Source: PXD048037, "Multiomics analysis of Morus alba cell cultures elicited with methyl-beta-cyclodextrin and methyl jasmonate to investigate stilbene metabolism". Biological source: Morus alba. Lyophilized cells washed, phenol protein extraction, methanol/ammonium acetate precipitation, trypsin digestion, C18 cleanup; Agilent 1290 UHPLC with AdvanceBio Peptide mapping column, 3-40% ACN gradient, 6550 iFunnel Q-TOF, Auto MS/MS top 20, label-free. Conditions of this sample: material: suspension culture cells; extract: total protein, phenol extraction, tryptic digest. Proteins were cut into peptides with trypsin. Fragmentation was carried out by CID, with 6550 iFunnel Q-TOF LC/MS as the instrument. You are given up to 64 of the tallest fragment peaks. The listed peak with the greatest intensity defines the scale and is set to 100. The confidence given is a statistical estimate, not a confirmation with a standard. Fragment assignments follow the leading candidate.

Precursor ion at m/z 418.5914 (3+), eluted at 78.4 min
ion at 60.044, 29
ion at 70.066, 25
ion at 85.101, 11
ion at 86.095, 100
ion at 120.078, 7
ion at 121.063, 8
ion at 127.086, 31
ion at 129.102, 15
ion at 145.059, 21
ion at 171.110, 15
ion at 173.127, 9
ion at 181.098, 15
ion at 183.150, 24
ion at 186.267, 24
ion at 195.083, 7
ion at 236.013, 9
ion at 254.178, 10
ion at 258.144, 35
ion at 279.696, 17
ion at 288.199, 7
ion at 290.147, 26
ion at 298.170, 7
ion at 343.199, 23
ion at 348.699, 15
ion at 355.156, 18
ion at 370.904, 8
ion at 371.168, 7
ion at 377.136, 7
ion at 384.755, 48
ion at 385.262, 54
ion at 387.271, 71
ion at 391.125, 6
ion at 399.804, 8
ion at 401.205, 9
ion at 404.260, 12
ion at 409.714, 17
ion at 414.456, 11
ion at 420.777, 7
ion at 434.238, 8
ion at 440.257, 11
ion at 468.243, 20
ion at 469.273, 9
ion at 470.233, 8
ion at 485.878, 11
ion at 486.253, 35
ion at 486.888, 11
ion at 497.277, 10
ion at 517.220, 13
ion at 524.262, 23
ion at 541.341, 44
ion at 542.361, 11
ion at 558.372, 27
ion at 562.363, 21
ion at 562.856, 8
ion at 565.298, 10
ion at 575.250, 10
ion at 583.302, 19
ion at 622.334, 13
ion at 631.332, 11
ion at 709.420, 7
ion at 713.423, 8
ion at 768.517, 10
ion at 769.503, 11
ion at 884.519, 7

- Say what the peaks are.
  y2 +IR	288.199
y3 +V	387.271
y4 +K(carb)	558.372
y6 +PL	768.517
y6(2+)	384.755
b2 +SG	145.059
b3 +I	258.144
b5 +ID	486.253
b6 +P	583.302
y4-NH3	541.341
b5-H2O	468.243
b6-H2O	565.298
a1	60.044
int GI	171.110
immonium P	70.066
immonium L/I	86.095

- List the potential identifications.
  1) SGIIDPLK(carb)VIR [very likely]

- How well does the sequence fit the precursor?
  The mass error is +1.6 ppm, as the calculated m/z is 418.5907.

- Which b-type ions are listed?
  b2, b3, b5 and b6.